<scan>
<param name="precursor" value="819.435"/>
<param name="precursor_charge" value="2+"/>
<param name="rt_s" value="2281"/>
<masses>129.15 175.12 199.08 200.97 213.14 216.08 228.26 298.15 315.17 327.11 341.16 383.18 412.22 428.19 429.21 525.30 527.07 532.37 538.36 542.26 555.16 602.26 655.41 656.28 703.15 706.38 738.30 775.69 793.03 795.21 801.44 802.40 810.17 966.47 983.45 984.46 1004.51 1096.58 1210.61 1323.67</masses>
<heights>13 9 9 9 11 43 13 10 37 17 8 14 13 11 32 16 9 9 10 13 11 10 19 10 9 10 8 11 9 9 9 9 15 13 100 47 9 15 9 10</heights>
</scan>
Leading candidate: SQVLNIPTNAGNPNAK (very likely, 90%)
Modifications: none; Chemical formula: C69H116N22O24; Calculated mass: 1636.8533 Da; Explained intensity: 65%; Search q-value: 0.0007
Fragment annotation: {"129.15": "y1-H2O", "199.08": "b2-NH3", "216.08": "b2", "298.15": "b3-NH3", "315.17": "b3", "412.22": "y4-NH3", "428.19": "b4", "429.21": "y4", "525.30": "y5-H2O or b5-NH3", "542.26": "b5", "655.41": "b6", "656.28": "b6 M+1", "966.47": "y10-NH3", "983.45": "y10", "984.46": "y10 M+1", "1096.58": "y11", "1210.61": "y12", "1323.67": "y13"}

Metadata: Derived from Xenopus laevis. Conditions of this sample: material: egg extract; extract: biotinylated H3.3 N-terminal tail peptide pull-down, streptavidin beads. The peptides result from digestion with trypsin. Instrument: Orbitrap Fusion, HCD. Fragment m/z values are accurate only to about 0.5.